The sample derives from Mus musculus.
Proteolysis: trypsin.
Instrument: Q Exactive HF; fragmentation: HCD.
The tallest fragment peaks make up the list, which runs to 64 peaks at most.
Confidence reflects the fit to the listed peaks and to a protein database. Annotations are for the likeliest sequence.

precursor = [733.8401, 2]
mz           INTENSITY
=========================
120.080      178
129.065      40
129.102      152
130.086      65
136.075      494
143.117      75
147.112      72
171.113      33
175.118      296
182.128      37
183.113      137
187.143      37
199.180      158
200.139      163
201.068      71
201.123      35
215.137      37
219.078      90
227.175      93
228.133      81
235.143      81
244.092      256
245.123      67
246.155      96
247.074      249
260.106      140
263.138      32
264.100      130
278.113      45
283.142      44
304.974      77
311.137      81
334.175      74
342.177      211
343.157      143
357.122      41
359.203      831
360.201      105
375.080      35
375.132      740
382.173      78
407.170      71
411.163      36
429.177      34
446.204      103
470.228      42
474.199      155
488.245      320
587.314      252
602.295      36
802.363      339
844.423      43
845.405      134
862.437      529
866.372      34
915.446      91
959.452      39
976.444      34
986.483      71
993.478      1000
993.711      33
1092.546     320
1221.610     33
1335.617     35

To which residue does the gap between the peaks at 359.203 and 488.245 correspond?
A gap of 129.042 fits glutamate (E), residue mass 129.043.

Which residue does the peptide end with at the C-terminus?
Arginine (R)

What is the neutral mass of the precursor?
Computed: 1465.666 Da. Method: (m/z − 1.00728) × 2.

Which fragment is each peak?
175.12 is y1, 359.20 is y3, 488.25 is y4, 587.31 is y5, 862.44 is y7, 993.48 is y8, 1092.55 is y9, 247.07 is b2, 375.13 is b3, 474.20 is b4, 245.12 is y2-NH3, 342.18 is y3-NH3, 844.42 is y7-H2O, 845.41 is y7-NH3, 976.44 is y8-NH3, 602.30 is y10-NH3^2, 357.12 is b3-H2O, 219.08 is a2, 446.20 is a4, 200.14 is internal QV-CO, 228.13 is internal QV, 244.09 is internal DQ, 260.11 is internal MQ, 343.16 is internal DQV, 407.17 is internal MQF, 120.08 is immonium F

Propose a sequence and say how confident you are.
* MDQVMQFVEPSR (prob. 0.99)

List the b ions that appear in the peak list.
b2, b3 and b4.

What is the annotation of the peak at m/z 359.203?
The ion y3 gives the peak at m/z 359.203; it corresponds to the last 3 residues (PSR), charge 1+.

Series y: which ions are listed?
y1, y3, y4, y5, y7, y8 and y9.

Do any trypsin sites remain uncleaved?
None present.